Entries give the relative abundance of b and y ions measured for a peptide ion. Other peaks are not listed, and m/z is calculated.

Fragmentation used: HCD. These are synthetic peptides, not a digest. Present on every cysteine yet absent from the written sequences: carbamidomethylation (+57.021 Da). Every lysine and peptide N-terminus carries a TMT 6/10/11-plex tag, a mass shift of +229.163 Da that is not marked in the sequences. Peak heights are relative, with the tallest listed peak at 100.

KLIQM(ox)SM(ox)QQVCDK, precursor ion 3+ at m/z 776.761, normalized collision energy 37
m/z:294.218, relInt:11, ion:b1 2+
m/z:326.170, relInt:8, ion:y3 2+
m/z:350.760, relInt:29, ion:b2 2+
m/z:376.276, relInt:89, ion:y1
m/z:407.302, relInt:39, ion:b3 2+
m/z:471.331, relInt:58, ion:b4 2+
m/z:491.303, relInt:29, ion:y2
m/z:544.849, relInt:11, ion:b5 2+
m/z:587.428, relInt:24, ion:b1
m/z:588.365, relInt:18, ion:b6 2+
m/z:651.333, relInt:100, ion:y3
m/z:700.512, relInt:21, ion:b2
m/z:750.402, relInt:68, ion:y4
m/z:789.941, relInt:3, ion:b9 2+
m/z:813.596, relInt:18, ion:b3
m/z:878.460, relInt:18, ion:y5
m/z:941.655, relInt:21, ion:b4
m/z:1006.519, relInt:13, ion:y6

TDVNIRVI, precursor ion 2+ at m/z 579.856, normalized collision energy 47
m/z:132.102, relInt:5, ion:y1
m/z:231.170, relInt:8, ion:y2
m/z:331.218, relInt:12, ion:b1
m/z:387.271, relInt:11, ion:y3
m/z:446.245, relInt:100, ion:b2
m/z:464.774, relInt:10, ion:b6 2+
m/z:500.355, relInt:7, ion:y4
m/z:545.313, relInt:44, ion:b3
m/z:614.398, relInt:5, ion:y5
m/z:659.356, relInt:74, ion:b4
m/z:713.467, relInt:30, ion:y6
m/z:772.440, relInt:13, ion:b5
m/z:828.494, relInt:6, ion:y7

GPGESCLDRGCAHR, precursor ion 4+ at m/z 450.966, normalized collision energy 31
m/z:175.119, relInt:19, ion:y1
m/z:252.794, relInt:1, ion:y6 3+
m/z:287.192, relInt:43, ion:b1
m/z:312.178, relInt:4, ion:y2
m/z:328.831, relInt:3, ion:y8 3+
m/z:378.688, relInt:21, ion:y6 2+
m/z:382.175, relInt:7, ion:y9 3+
m/z:383.215, relInt:4, ion:y3
m/z:384.244, relInt:1, ion:b2
m/z:411.185, relInt:6, ion:y10 3+
m/z:436.201, relInt:44, ion:y7 2+
m/z:441.266, relInt:81, ion:b3
m/z:492.743, relInt:100, ion:y8 2+
m/z:570.308, relInt:56, ion:b4
m/z:572.759, relInt:76, ion:y9 2+
m/z:600.267, relInt:5, ion:y5
m/z:616.275, relInt:76, ion:y10 2+
m/z:657.341, relInt:12, ion:b5
m/z:680.796, relInt:4, ion:y11 2+
m/z:709.307, relInt:6, ion:y12 2+
m/z:709.821, relInt:5, ion:b11 2+
m/z:817.371, relInt:4, ion:b6

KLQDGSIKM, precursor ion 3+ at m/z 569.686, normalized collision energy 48
m/z:150.058, relInt:4, ion:y1
m/z:294.218, relInt:70, ion:b1 2+
m/z:350.760, relInt:26, ion:b2 2+
m/z:414.789, relInt:29, ion:b3 2+
m/z:472.302, relInt:100, ion:b4 2+
m/z:500.813, relInt:43, ion:b5 2+
m/z:507.316, relInt:75, ion:y2
m/z:544.329, relInt:37, ion:b6 2+
m/z:587.428, relInt:60, ion:b1
m/z:620.400, relInt:18, ion:y3
m/z:700.512, relInt:9, ion:b2
m/z:707.432, relInt:8, ion:y4
m/z:764.454, relInt:49, ion:y5
m/z:828.571, relInt:7, ion:b3
m/z:879.481, relInt:17, ion:y6
m/z:943.598, relInt:30, ion:b4
m/z:1000.619, relInt:9, ion:b5
m/z:1007.539, relInt:5, ion:y7
m/z:1087.651, relInt:15, ion:b6
m/z:1120.623, relInt:9, ion:y8

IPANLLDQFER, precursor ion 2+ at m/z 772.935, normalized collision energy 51
m/z:175.119, relInt:100, ion:y1
m/z:304.162, relInt:12, ion:y2
m/z:343.254, relInt:79, ion:b1
m/z:440.307, relInt:4, ion:b2
m/z:451.230, relInt:10, ion:y3
m/z:511.344, relInt:17, ion:b3
m/z:579.289, relInt:42, ion:y4
m/z:625.387, relInt:39, ion:b4
m/z:694.315, relInt:5, ion:y5
m/z:738.471, relInt:6, ion:b5
m/z:807.400, relInt:3, ion:y6
m/z:920.484, relInt:2, ion:y7
m/z:1105.564, relInt:1, ion:y9
m/z:1202.616, relInt:2, ion:y10

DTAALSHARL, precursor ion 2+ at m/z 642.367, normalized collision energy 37
m/z:288.203, relInt:18, ion:y2
m/z:345.197, relInt:100, ion:b1
m/z:359.240, relInt:21, ion:y3
m/z:446.245, relInt:39, ion:b2
m/z:463.251, relInt:52, ion:b7 2+
m/z:496.299, relInt:22, ion:y4
m/z:498.769, relInt:41, ion:b8 2+
m/z:517.282, relInt:35, ion:b3
m/z:576.820, relInt:83, ion:b9 2+
m/z:583.331, relInt:32, ion:y5
m/z:588.319, relInt:77, ion:b4
m/z:696.415, relInt:17, ion:y6
m/z:701.403, relInt:74, ion:b5
m/z:767.452, relInt:19, ion:y7
m/z:788.435, relInt:96, ion:b6
m/z:838.489, relInt:32, ion:y8
m/z:925.494, relInt:13, ion:b7
m/z:939.537, relInt:89, ion:y9

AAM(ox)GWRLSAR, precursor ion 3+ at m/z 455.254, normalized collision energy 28
m/z:175.119, relInt:72, ion:y1
m/z:301.207, relInt:11, ion:b1
m/z:333.188, relInt:42, ion:y3
m/z:372.244, relInt:35, ion:b2
m/z:394.730, relInt:15, ion:y6 2+
m/z:423.241, relInt:32, ion:y7 2+
m/z:446.272, relInt:100, ion:y4
m/z:459.745, relInt:32, ion:b6 2+
m/z:516.287, relInt:8, ion:b7 2+
m/z:519.280, relInt:18, ion:b3
m/z:532.277, relInt:8, ion:y9 2+
m/z:559.803, relInt:37, ion:b8 2+
m/z:576.301, relInt:41, ion:b4
m/z:595.321, relInt:73, ion:b9 2+

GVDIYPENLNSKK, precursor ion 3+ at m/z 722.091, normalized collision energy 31
m/z:287.192, relInt:12, ion:b1
m/z:367.270, relInt:5, ion:y2 2+
m/z:376.276, relInt:22, ion:y1
m/z:386.260, relInt:18, ion:b2
m/z:410.786, relInt:13, ion:y3 2+
m/z:467.808, relInt:18, ion:y4 2+
m/z:501.287, relInt:100, ion:b3
m/z:524.350, relInt:16, ion:y5 2+
m/z:581.371, relInt:41, ion:y6 2+
m/z:614.371, relInt:43, ion:b4
m/z:645.893, relInt:2, ion:y7 2+
m/z:694.419, relInt:93, ion:y8 2+
m/z:775.951, relInt:35, ion:y9 2+
m/z:777.434, relInt:72, ion:b5
m/z:820.566, relInt:12, ion:y3
m/z:832.493, relInt:62, ion:y10 2+
m/z:890.006, relInt:18, ion:y11 2+
m/z:894.998, relInt:11, ion:b12 2+
m/z:934.609, relInt:19, ion:y4
m/z:939.540, relInt:6, ion:y12 2+
m/z:1047.693, relInt:5, ion:y5
m/z:1117.573, relInt:10, ion:b8
m/z:1387.831, relInt:20, ion:y8
m/z:1550.894, relInt:3, ion:y9
m/z:1779.005, relInt:1, ion:y11

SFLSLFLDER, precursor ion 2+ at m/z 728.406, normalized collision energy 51
m/z:175.119, relInt:91, ion:y1
m/z:304.162, relInt:100, ion:y2
m/z:317.202, relInt:58, ion:b1
m/z:419.188, relInt:3, ion:y3
m/z:464.271, relInt:52, ion:b2
m/z:577.355, relInt:41, ion:b3
m/z:664.387, relInt:46, ion:b4
m/z:777.471, relInt:6, ion:b5
m/z:924.539, relInt:1, ion:b6

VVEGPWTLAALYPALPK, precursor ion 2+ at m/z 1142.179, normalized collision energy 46
m/z:329.239, relInt:100, ion:b1
m/z:376.276, relInt:31, ion:y1
m/z:428.307, relInt:51, ion:b2
m/z:473.328, relInt:86, ion:y2
m/z:557.350, relInt:57, ion:b3
m/z:586.413, relInt:6, ion:y3
m/z:614.371, relInt:58, ion:b4
m/z:657.450, relInt:1, ion:y4
m/z:711.424, relInt:7, ion:b5
m/z:754.502, relInt:5, ion:y5
m/z:897.503, relInt:20, ion:b6
m/z:998.551, relInt:21, ion:b7
m/z:1111.635, relInt:9, ion:b8
m/z:1182.672, relInt:10, ion:b9
m/z:1253.709, relInt:4, ion:b10

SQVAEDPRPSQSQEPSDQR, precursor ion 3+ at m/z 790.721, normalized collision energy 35
m/z:175.119, relInt:5, ion:y1
m/z:303.178, relInt:50, ion:y2
m/z:317.202, relInt:5, ion:b1
m/z:445.261, relInt:9, ion:b2
m/z:544.329, relInt:9, ion:b3
m/z:602.289, relInt:9, ion:y5
m/z:615.366, relInt:6, ion:b4
m/z:629.787, relInt:2, ion:y11 2+
m/z:744.409, relInt:7, ion:b5
m/z:756.363, relInt:100, ion:y13 2+
m/z:859.436, relInt:81, ion:b6
m/z:884.937, relInt:1, ion:b14 2+
m/z:946.422, relInt:2, ion:y8
m/z:1034.493, relInt:2, ion:b17 2+
m/z:1161.513, relInt:1, ion:y10
m/z:1258.566, relInt:12, ion:y11